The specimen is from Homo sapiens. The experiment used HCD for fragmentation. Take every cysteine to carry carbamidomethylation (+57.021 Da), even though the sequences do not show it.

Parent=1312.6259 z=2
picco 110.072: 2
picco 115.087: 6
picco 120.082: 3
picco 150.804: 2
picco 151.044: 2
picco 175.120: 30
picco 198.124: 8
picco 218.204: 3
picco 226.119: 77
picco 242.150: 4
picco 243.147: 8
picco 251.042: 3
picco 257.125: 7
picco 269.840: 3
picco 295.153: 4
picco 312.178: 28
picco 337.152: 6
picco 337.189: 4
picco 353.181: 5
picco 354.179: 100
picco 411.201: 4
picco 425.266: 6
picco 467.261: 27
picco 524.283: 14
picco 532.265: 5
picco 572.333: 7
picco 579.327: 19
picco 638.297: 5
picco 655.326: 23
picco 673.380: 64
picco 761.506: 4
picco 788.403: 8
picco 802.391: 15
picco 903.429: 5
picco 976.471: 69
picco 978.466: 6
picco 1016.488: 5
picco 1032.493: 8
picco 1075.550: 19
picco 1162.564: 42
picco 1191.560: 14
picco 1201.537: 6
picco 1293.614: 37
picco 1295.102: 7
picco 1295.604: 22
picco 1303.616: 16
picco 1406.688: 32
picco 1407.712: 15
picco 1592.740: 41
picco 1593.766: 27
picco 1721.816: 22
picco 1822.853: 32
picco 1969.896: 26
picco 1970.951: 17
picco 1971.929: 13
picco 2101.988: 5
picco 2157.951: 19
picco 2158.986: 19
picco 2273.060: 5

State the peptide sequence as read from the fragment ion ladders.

The neutral mass is 2623.237 Da for the 2+ precursor at m/z 1312.6259.

y ions, from the C-terminus, starting at water plus a proton (19.018):
y1 175.120: +156.102 = R
y2 312.178: +137.058 = H
y3 425.266: +113.088 = L/I
y4 572.333: +147.067 = F
y5 673.380: +101.047 = T
y6 788.403: +115.023 = D
y8 976.471: +188.068 = a gap, perhaps G + M, or S + T
y9 1075.550: +99.079 = V
y10 1162.564: +87.014 = S
y11 1293.614: +131.050 = M
y12 1406.688: +113.074 = L/I
y14 1592.740: +186.052 = a gap, perhaps A + D, or E + G
y? 1969.896: +377.156 = unidentified residues
y? 2157.951: +188.055 = a gap, perhaps G + M
Between the last y ion and the whole peptide (MH+): 466.29 = unidentified residues

In the b series, reading runs from the N-terminus and begins at a proton (1.007):
b2 226.119: +225.112 = a gap, perhaps P + Q
b3 354.179: +128.060 = Q
b4 467.261: +113.082 = L/I
b5 524.283: +57.022 = G
b6 655.326: +131.043 = M
b7 802.391: +147.065 = F
b8 903.429: +101.038 = T

Across the two ladders, b 903.429 to the complement of y 1592.740: 129.08 = E

What the steps support is {225.112}QLGMFTE{186.052}LMSV{188.068}DTFLHR; they leave the rest open. L stands for leucine or isoleucine, which have the same mass.

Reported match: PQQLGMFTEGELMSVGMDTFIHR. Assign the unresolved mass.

PQ accounts for the 225.112 gap (calc. 225.111).
GE accounts for the 186.052 gap (calc. 186.064).
GM accounts for the 188.068 gap (calc. 188.062).
Whole peptide: calculated 2623.223 Da, measured 2623.237.

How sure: high, 99%
What each peak is: 110.072 imm(H); 120.082 imm(F); 175.120 y1; 198.124 a2; 226.119 b2; 242.150 internal-QL; 257.125 internal-QQ; 295.153 y2-17; 312.178 y2; 337.152 b3-17; 354.179 b3; 425.266 y3; 467.261 b4; 524.283 b5; 572.333 y4; 638.297 b6-17; 655.326 b6; 673.380 y5; 788.403 y6; 802.391 b7; 903.429 b8; 976.471 y8; 1032.493 b9; 1075.550 y9; 1162.564 y10; 1191.560 y21-17^2+; 1201.537 b11-17; 1293.614 y11; 1303.616 parent-18^2+; 1406.688 y12; 1592.740 y14; 1721.816 y15; 1822.853 y16; 1969.896 y17; 2157.951 y19